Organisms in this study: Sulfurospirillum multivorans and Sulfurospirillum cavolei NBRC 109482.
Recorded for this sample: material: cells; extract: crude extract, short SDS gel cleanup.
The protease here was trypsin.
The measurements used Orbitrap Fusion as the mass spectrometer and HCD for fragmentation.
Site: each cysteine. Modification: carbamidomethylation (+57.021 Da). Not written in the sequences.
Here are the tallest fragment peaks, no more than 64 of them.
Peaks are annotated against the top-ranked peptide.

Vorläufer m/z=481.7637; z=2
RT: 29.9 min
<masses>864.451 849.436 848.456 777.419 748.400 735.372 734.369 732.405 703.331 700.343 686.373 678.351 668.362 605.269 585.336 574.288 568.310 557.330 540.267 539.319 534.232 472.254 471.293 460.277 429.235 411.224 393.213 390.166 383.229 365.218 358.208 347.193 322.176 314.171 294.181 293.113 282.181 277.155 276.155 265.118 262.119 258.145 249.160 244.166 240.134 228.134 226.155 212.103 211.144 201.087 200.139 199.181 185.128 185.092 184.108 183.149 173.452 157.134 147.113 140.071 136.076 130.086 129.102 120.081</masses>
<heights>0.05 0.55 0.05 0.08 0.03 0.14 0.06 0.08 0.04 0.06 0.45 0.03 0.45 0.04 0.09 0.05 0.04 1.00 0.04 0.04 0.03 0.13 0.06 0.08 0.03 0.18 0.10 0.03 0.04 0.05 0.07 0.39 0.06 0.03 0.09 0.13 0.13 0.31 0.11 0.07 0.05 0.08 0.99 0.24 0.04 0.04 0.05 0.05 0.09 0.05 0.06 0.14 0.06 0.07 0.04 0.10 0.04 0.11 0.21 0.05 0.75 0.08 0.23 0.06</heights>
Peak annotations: 147.113: y_1, 276.155: y_2, 347.193: y_3, 460.277: y_4, 557.330: y_5, 686.373: y_6, 849.436: y_7, 277.155: b_2, 129.102: y_1-H2O, 130.086: y_1-NH3, 258.145: y_2-H2O, 539.319: y_5-H2O, 668.362: y_6-H2O, 249.160: a_2, 157.134: int(IA-CO), 183.149: int(PI-CO), 185.128: int(IA), 201.087: int(AE), 211.144: int(PI), 265.118: int(YE-CO), 282.181: int(PIA), 293.113: int(YE), 314.171: int(IAE), 390.166: int(YEP), 411.224: int(EPIA), 136.076: immonium Y
Leading candidate: IYEPIAEK, 99%
Mods: none | Monoisotopic mass: 961.5120 Da | Error: +0.8 ppm | Cleavages seen: 7 of 7 | Species: Sulfurospirillum multivorans